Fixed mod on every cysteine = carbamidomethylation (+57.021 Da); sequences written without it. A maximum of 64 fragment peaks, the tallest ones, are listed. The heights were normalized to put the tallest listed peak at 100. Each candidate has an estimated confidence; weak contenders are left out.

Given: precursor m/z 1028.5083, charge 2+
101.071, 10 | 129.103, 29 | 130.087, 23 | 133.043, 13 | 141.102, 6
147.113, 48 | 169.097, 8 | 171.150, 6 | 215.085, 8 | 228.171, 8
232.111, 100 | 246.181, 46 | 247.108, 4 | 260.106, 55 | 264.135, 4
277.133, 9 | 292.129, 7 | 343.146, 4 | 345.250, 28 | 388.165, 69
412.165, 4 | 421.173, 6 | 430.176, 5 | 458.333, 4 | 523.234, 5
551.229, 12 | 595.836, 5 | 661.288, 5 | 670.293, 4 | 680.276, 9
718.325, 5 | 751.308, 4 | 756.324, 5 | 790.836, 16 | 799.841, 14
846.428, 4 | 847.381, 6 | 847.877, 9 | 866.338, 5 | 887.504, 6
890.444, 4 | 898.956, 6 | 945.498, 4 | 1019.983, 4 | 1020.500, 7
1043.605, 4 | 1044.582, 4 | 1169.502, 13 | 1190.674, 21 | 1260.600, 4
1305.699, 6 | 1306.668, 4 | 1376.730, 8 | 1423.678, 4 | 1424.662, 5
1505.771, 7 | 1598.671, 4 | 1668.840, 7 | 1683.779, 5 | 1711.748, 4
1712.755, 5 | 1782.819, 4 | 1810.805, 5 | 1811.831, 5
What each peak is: 147.11 is y1, 246.18 is y2, 345.25 is y3, 458.33 is y4, 887.50 is y8, 1043.61 is y9, 1190.67 is y10, 595.84 is y10^2, 1305.70 is y11, 1376.73 is y12, 1505.77 is y13, 1668.84 is y14, 898.96 is y15^2, 260.11 is b2, 388.17 is b3, 551.23 is b4, 680.28 is b5, 751.31 is b6, 866.34 is b7, 1169.50 is b9, 756.32 is b12^2, 1598.67 is b13, 799.84 is b13^2, 1711.75 is b14, 1810.81 is b15, 129.10 is y1-H2O, 130.09 is y1-NH3, 228.17 is y2-H2O, 890.44 is y15-NH3^2, 790.84 is b13-H2O^2, 847.38 is b14-H2O^2, 847.88 is b14-NH3^2, 133.04 is a1, 232.11 is a2, 523.23 is a4, 1782.82 is a15, 1019.98 is prec-NH3^2, 264.14 is internal-QY-CO, 292.13 is internal-QY, 343.15 is internal-PNM, 421.17 is internal-QYE, 430.18 is internal-PNMS, 101.07 is Q immonium, 1712.76 is b14+i
Likeliest peptide: CVQYEADFRPNMSIVVK
Estimated confidence: very strong
Formula: C90H142N24O27S2
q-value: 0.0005
Neutral mass: 2055.002 Da
Residues the ladder does not order: C1-V2, P10-M12

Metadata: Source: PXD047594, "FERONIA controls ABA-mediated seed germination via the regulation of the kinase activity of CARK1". In terms of species, the sample is from Arabidopsis thaliana. Experimental condition: material: immunoprecipitated protein; extract: immunoprecipitation, tryptic digest. Protease: trypsin. Setup: Q Exactive HF, HCD.